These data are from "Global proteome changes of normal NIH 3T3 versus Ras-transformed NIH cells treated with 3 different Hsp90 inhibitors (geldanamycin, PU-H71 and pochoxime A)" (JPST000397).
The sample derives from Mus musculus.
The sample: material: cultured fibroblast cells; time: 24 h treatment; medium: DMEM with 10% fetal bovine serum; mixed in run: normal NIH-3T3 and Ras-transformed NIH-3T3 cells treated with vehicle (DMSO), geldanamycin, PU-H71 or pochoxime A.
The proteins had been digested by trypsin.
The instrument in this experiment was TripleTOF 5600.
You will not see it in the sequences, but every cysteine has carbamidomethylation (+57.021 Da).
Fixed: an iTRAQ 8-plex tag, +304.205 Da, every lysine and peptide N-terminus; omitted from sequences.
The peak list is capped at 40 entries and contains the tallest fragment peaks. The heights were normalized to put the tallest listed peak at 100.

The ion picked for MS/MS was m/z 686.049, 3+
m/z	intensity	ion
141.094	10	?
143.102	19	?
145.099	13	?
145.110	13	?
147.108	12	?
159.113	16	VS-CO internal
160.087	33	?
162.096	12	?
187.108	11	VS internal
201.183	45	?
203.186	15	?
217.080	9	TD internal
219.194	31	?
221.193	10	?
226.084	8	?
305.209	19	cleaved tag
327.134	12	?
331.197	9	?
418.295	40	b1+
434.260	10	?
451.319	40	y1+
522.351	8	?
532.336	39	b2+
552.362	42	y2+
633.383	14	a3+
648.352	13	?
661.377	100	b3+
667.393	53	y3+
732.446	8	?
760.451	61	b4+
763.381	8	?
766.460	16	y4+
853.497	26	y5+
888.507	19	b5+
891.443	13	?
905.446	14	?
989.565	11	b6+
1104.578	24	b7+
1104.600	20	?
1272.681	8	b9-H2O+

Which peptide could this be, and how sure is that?
INEVQTDVSVDTK
Probability correct: 99%
Also possible: n/a

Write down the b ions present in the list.
b1, b2, b3, b4, b5, b6 and b7.